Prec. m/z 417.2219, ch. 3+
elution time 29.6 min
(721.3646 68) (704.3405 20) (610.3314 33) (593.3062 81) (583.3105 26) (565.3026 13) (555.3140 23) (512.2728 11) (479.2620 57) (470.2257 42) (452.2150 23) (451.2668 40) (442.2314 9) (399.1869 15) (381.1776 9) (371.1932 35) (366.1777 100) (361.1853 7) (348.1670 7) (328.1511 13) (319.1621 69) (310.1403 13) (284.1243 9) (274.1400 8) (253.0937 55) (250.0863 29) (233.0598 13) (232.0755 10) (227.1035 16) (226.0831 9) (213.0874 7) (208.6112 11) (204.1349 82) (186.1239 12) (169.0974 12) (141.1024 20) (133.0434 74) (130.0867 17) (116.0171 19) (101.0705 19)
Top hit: DHLINQIPDK(+57.02)
Confidence in the match: 0.70
Neutral mass: 1248.644 Da
Peaks accounted for: 204.1349 y_1, 319.1621 y_2, 208.6112 y_3(2+), 253.0937 b_2, 366.1777 b_3, 479.2620 b_4, 593.3062 b_5, 721.3646 b_6, 361.1853 b_6(2+), 186.1239 y_1-H2O, 399.1869 y_3-NH3, 512.2728 y_4-NH3, 348.1670 b_3-H2O, 704.3405 b_6-NH3, 451.2668 a_4, 213.0874 internal PD, 101.0705 imm. Q

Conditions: This sample is of Apis mellifera origin. The sample: material: crude venom. Enzyme: trypsin. The spectra were recorded on Q Exactive HF-X.